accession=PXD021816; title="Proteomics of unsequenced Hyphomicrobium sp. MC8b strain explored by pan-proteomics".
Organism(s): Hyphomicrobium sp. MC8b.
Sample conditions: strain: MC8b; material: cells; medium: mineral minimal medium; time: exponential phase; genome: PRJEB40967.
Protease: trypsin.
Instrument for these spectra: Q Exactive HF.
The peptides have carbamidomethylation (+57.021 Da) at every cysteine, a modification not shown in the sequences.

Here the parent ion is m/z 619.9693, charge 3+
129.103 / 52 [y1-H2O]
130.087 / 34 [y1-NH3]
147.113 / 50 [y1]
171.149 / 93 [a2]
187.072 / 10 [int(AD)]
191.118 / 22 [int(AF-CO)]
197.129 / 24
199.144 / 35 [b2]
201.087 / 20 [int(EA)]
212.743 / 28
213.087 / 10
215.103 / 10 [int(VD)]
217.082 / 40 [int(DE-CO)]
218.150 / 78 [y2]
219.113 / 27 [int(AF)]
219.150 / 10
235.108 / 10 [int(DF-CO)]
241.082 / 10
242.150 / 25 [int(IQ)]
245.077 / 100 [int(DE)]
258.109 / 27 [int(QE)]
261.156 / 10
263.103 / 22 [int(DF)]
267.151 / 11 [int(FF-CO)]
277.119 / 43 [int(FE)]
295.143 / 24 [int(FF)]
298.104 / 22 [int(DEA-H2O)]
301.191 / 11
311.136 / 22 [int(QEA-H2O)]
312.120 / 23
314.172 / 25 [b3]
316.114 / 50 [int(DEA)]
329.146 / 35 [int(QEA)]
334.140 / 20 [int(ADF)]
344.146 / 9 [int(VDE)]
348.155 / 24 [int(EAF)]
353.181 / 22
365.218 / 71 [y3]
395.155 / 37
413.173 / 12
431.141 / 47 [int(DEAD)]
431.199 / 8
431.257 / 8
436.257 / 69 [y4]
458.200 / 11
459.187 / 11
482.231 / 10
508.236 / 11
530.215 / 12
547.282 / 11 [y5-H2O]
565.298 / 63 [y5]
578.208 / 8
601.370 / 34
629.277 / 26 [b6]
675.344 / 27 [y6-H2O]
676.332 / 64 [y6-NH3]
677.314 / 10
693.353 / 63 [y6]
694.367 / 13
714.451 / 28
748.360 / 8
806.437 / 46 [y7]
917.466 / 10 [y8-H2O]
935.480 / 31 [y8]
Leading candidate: VVDEADFFEIQEAFAK (prob. 0.99)
Monoisotopic mass: 1856.8832 Da | Matched intensity: 80% | Cleavages seen: 11 of 15 | Neutral mass: 1856.886 Da | Residues the ladder does not order: E4-D6